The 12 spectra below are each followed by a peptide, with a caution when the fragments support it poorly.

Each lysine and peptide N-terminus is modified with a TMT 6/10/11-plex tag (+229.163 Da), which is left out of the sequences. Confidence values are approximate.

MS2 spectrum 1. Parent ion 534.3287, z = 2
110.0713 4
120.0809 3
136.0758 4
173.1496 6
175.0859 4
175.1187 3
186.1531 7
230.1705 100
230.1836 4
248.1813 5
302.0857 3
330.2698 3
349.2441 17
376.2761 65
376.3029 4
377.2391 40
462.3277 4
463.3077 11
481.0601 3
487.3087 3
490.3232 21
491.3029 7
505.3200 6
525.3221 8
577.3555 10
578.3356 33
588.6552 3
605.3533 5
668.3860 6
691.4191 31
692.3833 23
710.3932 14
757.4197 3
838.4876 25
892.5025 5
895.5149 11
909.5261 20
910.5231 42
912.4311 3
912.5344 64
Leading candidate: unknown
Measured neutral mass: 1066.643 Da

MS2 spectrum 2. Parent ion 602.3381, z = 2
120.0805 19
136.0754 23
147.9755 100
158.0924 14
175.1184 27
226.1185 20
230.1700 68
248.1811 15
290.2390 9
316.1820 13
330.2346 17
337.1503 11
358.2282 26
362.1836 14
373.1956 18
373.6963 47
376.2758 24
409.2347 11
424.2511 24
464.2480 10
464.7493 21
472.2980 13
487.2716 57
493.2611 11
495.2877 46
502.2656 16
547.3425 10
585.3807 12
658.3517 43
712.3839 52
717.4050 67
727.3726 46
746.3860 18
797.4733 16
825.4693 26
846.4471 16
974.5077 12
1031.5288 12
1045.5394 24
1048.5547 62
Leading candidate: QEPQLFGR 0.75
Measured neutral mass: 1202.662 Da
Assigned peaks: y1 (175.1184), y6 (717.4050), y7 (846.4471), b1 (358.2282), b2 (487.2716), b4 (712.3839), b5 (825.4693), y1-NH3 (158.0924), y3-NH3 (362.1836), a1 (330.2346), a5 (797.4733), immonium F (120.0805), whole tag (230.1700)

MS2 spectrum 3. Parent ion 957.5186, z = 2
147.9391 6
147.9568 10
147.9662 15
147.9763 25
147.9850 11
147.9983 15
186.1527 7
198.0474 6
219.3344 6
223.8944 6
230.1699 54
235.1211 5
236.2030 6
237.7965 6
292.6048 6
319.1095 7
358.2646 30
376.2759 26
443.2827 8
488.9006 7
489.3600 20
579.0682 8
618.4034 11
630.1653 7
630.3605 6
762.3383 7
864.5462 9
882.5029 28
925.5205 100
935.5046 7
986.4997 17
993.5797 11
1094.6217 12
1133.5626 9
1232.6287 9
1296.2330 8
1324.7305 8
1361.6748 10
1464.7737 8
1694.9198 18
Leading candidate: GVGM(+15.99)ETTEFVELK 0.98
PTMs: oxidation on M4
Molecular formula: C79[13C]8H142N16[15N]2O27S
Species: Canis lupus
Measured neutral mass: 1913.023 Da
Assigned peaks: y1 (376.2759), y2 (489.3600), y3 (618.4034), y5 (864.5462), y6 (993.5797), y7 (1094.6217), y9 (1324.7305), b3 (443.2827), y11-CH4SO (1464.7737), b8-CH4SO (986.4997), b9-CH4SO (1133.5626), b11-CH4SO (1361.6748), a2 (358.2646), precursor-CH4SO 2+ (925.5205), whole tag (230.1699)

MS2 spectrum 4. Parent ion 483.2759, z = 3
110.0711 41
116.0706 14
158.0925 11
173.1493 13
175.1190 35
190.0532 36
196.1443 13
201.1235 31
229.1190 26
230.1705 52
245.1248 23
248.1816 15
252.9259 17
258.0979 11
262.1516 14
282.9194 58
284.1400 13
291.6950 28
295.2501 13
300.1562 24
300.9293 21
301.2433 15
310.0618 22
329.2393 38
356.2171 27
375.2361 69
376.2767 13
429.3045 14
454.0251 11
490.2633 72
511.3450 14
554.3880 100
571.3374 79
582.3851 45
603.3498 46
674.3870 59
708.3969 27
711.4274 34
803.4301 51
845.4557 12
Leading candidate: none found
Measured neutral mass: 1446.806 Da

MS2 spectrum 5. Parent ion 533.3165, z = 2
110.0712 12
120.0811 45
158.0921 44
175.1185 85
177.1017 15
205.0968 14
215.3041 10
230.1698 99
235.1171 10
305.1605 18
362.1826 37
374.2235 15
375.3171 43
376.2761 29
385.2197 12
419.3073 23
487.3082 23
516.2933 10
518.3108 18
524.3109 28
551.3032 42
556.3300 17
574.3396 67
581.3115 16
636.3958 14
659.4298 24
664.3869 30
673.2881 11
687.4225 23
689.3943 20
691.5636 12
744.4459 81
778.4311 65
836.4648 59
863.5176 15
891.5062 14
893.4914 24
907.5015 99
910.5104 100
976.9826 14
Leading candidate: GSLSLGFR 0.85
PTMs: only the fixed ones
Molecular formula: C45[13C]4H81N12[15N]O13
Species: Canis lupus
Measured neutral mass: 1064.618 Da
Assigned peaks: y1 (175.1185), b2 (374.2235), b3 (487.3082), b4 (574.3396), b5 (687.4225), b6 (744.4459), b7 (891.5062), y1-NH3 (158.0921), y2-NH3 (305.1605), y3-NH3 (362.1826), b4-H2O (556.3300), a5 (659.4298), a7 (863.5176), precursor-H2O 2+ (524.3109), immonium F (120.0811), whole tag (230.1698)

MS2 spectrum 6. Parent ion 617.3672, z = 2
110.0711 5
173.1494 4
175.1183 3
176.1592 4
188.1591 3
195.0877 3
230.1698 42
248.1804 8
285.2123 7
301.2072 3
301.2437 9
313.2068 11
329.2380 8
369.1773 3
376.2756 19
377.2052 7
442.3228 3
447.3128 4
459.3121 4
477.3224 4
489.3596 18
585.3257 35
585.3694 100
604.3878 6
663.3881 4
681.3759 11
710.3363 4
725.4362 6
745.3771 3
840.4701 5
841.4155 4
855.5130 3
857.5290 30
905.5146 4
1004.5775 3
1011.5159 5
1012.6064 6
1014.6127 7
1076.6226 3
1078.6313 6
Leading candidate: M(+15.99)PGVDIK 0.60
Measured neutral mass: 1232.720 Da
Assigned peaks: y1 (376.2756), y2 (489.3596), y3 (604.3878), y6 (857.5290), b1 (377.2052), b5 (745.3771), b5-CH4SO (681.3759), precursor-CH4SO 2+ (585.3694), internal-PGVD (369.1773), whole tag (230.1698)

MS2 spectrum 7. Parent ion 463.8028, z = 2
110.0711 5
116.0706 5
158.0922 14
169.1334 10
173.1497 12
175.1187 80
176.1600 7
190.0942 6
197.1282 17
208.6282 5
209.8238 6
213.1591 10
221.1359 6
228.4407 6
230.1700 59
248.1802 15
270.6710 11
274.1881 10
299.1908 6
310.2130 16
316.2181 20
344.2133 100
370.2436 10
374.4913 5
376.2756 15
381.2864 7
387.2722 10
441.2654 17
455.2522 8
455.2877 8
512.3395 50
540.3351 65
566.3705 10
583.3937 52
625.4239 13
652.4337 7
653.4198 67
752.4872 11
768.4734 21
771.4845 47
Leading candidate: unassigned
Measured neutral mass: 925.591 Da

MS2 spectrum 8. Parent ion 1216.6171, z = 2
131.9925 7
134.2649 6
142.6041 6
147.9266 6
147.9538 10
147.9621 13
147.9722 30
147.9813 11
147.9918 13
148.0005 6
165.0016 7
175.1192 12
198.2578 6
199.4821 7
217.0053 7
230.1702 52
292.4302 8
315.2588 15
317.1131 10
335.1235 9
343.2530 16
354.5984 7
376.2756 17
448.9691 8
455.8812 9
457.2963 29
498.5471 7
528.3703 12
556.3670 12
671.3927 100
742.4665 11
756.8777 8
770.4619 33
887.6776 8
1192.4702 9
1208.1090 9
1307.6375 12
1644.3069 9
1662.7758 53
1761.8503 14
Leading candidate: INVDVPEEANQNLSFSAAER 0.90
PTMs: only the fixed ones
Molecular formula: C101[13C]4H167N28[15N]O37
Species: Canis lupus
Measured neutral mass: 2431.220 Da
Assigned peaks: y1 (175.1192), y12 (1307.6375), y15 (1662.7758), y16 (1761.8503), b1 (343.2530), b2 (457.2963), b3 (556.3670), b4 (671.3927), b5 (770.4619), a1 (315.2588), a3 (528.3703), a5 (742.4665), precursor-NH3 2+ (1208.1090), whole tag (230.1702)

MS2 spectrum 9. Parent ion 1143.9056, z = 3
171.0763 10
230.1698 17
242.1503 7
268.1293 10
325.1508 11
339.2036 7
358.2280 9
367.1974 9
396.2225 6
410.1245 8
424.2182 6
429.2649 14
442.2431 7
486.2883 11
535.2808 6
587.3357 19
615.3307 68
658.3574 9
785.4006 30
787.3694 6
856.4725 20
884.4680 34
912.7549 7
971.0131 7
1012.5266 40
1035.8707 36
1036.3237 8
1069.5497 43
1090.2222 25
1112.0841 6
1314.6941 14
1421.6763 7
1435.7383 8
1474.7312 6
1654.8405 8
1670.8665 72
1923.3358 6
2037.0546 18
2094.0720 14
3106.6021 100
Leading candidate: no reliable match
Measured neutral mass: 3428.695 Da

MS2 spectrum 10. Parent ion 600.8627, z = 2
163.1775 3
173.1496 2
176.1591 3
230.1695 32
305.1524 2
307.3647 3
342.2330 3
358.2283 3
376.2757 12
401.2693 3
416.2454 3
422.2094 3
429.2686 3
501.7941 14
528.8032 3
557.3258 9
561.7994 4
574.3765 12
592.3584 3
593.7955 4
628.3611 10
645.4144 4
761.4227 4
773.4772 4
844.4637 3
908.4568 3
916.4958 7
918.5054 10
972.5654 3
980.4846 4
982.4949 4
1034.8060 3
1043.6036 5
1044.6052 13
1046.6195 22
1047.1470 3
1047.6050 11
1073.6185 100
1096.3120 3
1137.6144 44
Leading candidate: no peptide assigned
Measured neutral mass: 1199.711 Da

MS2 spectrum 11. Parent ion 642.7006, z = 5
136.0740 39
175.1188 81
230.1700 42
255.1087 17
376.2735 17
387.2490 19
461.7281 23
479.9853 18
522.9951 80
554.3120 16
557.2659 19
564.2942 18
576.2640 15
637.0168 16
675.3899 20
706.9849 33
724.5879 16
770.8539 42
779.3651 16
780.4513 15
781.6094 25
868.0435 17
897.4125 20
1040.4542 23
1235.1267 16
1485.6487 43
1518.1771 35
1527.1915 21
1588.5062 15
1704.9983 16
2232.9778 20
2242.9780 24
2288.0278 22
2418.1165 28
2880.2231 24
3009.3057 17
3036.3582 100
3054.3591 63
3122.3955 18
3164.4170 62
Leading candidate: unknown
Measured neutral mass: 3208.467 Da

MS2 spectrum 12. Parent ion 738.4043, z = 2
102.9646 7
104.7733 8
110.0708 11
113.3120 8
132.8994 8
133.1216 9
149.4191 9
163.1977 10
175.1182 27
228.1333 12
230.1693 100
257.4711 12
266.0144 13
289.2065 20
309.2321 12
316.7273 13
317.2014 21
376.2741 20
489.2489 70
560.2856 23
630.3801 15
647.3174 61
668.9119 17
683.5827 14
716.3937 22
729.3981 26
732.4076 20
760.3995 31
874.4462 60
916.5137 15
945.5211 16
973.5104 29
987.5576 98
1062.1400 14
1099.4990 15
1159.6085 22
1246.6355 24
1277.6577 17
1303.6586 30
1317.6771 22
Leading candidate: SGDASINVTNLR 0.98
PTMs: only the fixed ones
Molecular formula: C58[13C]4H107N18[15N]O22
Measured neutral mass: 1474.794 Da
Assigned peaks: y1 (175.1182), y8 (916.5137), y9 (987.5576), y11 (1159.6085), b1 (317.2014), b3 (489.2489), b4 (560.2856), b5 (647.3174), b6 (760.3995), b7 (874.4462), b8 (973.5104), a1 (289.2065), a6 (732.4076), a8 (945.5211), precursor-H2O 2+ (729.3981), internal-IN (228.1333), whole tag (230.1693)

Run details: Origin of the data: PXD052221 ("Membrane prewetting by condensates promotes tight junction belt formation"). Sample organism: Canis lupus familiaris. Enzyme: trypsin. Spectra from Orbitrap Fusion Lumos.